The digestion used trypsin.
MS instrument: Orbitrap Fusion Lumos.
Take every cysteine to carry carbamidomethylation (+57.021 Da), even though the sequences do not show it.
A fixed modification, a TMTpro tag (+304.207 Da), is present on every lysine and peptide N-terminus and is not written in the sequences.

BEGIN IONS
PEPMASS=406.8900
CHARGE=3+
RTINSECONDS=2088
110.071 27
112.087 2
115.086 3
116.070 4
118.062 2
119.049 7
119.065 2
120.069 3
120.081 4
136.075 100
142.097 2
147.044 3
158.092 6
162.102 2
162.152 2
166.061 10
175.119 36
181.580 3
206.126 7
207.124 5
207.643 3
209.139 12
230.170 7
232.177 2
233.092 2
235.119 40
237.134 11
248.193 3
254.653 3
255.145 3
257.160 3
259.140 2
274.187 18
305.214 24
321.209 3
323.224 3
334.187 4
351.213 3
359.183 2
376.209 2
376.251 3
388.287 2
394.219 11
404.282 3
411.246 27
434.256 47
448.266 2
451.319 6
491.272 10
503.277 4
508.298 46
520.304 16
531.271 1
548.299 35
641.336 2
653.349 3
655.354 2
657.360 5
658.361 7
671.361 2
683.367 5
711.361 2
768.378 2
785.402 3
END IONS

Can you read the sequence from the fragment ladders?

Charge 3+ and m/z 406.8900 put the neutral mass of the precursor at 1217.648 Da.

In the y series, reading runs from the C-terminus and begins at water plus a proton (19.018):
y1 175.119: +156.101 = R
y2 274.187: +99.068 = V
y3 411.246: +137.059 = H
y4 508.298: +97.052 = P
y5 671.361: +163.063 = Y
y6 785.402: +114.041 = N
Interval from the last y ion to the full peptide (MH+): 433.25 = E with the terminal +304.21

b series | from N-terminus | start H+ (1.007):
b1 434.256: +433.249 = E with the terminal +304.21
b2 548.299: +114.043 = N
b3 711.361: +163.062 = Y

Result: ENYPHVR, 1217.648 Da (calculated).

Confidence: 0.99
Ions assigned: y1 +R = 175.119 | y2 +V = 274.187 | y3 +H = 411.246 | y3(2+) = 206.126 | y4 +P = 508.298 | y4(2+) = 254.653 | y5 +Y = 671.361 | y6 +N = 785.402 | b1 +E = 434.256 | b2 +N = 548.299 | b3 +Y = 711.361 | y1-17 = 158.092 | y2-17 = 257.160 | y3-17 = 394.219 | y4-17 = 491.272 | y6-17 = 768.378 | b2-17 = 531.271 | a2 = 520.304 | a3 = 683.367 | internal-PH-28 = 207.124 | internal-HV-28 = 209.139 | internal-PH = 235.119 | internal-HV = 237.134 | internal-PHV = 334.187 | immonium H = 110.071 | immonium R-17 = 112.087 | immonium Y = 136.075 | whole tag = 305.214